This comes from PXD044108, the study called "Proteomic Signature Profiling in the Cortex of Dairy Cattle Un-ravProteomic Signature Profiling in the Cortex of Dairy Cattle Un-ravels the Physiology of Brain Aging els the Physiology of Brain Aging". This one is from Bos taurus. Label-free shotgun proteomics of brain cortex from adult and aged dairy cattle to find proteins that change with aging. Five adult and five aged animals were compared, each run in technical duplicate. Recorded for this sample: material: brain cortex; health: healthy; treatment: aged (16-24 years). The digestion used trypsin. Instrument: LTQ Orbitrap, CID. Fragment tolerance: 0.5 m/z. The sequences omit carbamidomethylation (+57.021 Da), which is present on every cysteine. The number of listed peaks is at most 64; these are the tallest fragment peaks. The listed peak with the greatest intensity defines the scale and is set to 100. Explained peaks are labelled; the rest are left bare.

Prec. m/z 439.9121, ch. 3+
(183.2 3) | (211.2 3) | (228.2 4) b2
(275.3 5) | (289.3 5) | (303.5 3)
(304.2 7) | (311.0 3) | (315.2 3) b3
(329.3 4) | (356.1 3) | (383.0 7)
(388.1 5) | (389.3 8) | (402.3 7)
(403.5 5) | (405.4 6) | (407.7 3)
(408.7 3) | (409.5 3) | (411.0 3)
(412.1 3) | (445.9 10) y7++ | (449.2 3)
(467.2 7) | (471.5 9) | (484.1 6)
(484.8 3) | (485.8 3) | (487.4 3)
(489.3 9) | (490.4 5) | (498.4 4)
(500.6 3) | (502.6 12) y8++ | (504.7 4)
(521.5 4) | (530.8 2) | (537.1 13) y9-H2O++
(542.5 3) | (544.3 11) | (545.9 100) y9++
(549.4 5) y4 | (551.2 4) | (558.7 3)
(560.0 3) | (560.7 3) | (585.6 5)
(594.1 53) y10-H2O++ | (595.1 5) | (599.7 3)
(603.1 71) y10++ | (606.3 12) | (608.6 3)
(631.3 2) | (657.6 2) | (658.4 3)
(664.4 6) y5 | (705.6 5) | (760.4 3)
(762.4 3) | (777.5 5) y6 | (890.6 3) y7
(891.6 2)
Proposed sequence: INSIIIDNCKK
Posterior probability: 99%
PTMs: only the fixed ones
Molecular formula: C56H100N16O18S
Theoretical neutral mass: 1316.7122 Da
Protein: Adenylyl cyclase-associated protein (CAP2, A0A3Q1MG38)
Location: 377-387
Measured neutral mass: 1316.714 Da
Order not fixed by the main ion series: N8-K11